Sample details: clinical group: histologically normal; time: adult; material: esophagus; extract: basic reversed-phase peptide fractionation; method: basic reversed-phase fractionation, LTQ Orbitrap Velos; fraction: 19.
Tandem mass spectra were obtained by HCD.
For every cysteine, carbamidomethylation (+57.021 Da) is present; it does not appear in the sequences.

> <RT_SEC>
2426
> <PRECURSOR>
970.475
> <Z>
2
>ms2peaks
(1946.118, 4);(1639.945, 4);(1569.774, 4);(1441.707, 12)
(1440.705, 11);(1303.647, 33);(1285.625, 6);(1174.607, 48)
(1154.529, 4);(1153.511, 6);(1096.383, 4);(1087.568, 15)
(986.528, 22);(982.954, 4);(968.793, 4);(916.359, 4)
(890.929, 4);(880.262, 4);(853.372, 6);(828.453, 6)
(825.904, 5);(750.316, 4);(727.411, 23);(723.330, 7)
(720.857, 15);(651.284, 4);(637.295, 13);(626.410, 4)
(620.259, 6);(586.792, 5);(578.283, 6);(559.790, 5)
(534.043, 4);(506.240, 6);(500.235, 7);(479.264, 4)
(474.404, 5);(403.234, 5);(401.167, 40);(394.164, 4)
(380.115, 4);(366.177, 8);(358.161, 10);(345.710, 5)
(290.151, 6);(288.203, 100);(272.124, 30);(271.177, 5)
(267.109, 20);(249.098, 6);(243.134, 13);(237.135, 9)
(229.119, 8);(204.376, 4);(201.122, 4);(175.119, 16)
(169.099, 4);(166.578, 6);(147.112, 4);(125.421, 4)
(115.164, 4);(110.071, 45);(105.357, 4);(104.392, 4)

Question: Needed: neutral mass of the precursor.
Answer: 1938.935 Da, found by subtracting 1.00728 from the m/z and multiplying the difference by 2.

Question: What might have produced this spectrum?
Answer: (carb)-DLEVHESTGTTPNIDIR
Match probability: 99%

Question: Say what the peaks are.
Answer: 288.203 is y2+ | 1174.607 is y11+ | 110.071 is immonium H | 401.167 is b3+ | 1303.647 is y12+ | 272.124 is b2+ | 727.411 is y6+ | 986.528 is y9+ | 267.109 is internal HE | 175.119 is y1+ | 1087.568 is y10+ | 720.857 is y13++ | 637.295 is b5+ | 243.134 is internal LE | 1441.707 is y13+ 13C | 1440.705 is y13+ | 237.135 is internal VH | 366.177 is internal EVH | 229.119 is internal EV | 500.235 is b4+ | 853.372 is b7+ | 249.098 is internal HE-H2O | 828.453 is y7+ | 271.177 is y2-NH3+ | 403.234 is y3+ | 825.904 is y15-H2O++ | 201.122 is internal EV-CO | 479.264 is internal LEVH

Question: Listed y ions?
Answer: y1, y2, y3, y6, y7, y9, y10, y11, y12 and y13.

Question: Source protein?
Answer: Myosin-binding protein C, slow-type (MYBPC1, Q00872), residues 156 to 172.

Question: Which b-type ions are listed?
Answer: b2, b3, b4, b5 and b7.